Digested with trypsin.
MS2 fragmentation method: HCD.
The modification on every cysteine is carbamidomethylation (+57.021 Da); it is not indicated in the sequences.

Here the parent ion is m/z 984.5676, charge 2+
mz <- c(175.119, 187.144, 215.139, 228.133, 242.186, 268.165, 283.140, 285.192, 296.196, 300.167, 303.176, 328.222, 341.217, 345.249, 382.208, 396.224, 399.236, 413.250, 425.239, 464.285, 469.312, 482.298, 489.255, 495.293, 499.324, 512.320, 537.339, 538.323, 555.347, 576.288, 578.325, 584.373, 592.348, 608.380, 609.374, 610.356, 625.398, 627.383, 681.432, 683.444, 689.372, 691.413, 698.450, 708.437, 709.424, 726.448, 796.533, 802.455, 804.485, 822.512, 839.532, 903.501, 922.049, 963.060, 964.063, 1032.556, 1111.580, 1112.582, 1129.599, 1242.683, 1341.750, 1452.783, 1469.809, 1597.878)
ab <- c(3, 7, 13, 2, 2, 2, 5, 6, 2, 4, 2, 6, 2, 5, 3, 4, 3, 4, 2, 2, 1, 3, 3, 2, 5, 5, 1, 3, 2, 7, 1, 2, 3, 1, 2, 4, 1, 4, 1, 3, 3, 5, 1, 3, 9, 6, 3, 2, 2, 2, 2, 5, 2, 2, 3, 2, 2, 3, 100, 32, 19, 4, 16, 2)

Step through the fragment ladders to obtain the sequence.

Precursor m/z 984.5676 at 2+ works out to 1967.121 Da neutral mass.

y fragments, read from the C-terminus, starting with one water and one proton (19.018):
y1 175.119: +156.101 = R
y2 303.176: +128.057 = Q
y3 489.255: +186.079 = W
y4 576.288: +87.033 = S
y5 689.372: +113.084 = L/I
y6 802.455: +113.083 = L/I
y7 903.501: +101.046 = T
y8 1032.556: +129.055 = E
y9 1129.599: +97.043 = P
y10 1242.683: +113.084 = L/I
y11 1341.750: +99.067 = V
y12 1469.809: +128.059 = Q
Subtract the last y ion from the whole peptide (MH+): 498.32 = a gap (residues unknown)

The b series is read from the N-terminus and starts from a proton (1.007):
b(n) 499.324: +498.317 = a gap (residues unknown)
b(n) 627.383: +128.059 = Q
b(n) 726.448: +99.065 = V
b(n) 839.532: +113.084 = L/I

From these steps alone: [498.317]QVLPETLLSWQR. L stands for leucine or isoleucine, which have the same mass.

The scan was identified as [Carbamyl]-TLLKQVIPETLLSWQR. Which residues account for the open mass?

- [Carbamyl]-TLLK: calculated 498.317, observed 498.317
Peptide mass: 1967.120 Da (calculated).

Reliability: 85%
Alternatives: TLLK[Carbamyl]QVIPETLLSWQR 15%
Peak annotations, assuming the first:
mz,ion
175.119,y1
187.144,int(TL-28)
215.139,int(TL)
228.133,int(QV)
242.186,int(LK)
303.176,y2
328.222,int(TLL)
341.217,int(QVI)
469.312,int(LKQV)
482.298,b4-17
489.255,y3
499.324,b4
576.288,y4
609.374,b5-18
610.356,b5-17
627.383,b5
689.372,y5
698.450,a6
708.437,b6-18
709.424,b6-17
726.448,b6
802.455,y6
822.512,b7-17
839.532,b7
903.501,y7
1032.556,y8
1111.580,y9-18
1112.582,y9-17
1129.599,y9
1242.683,y10
1341.750,y11
1452.783,y12-17
1469.809,y12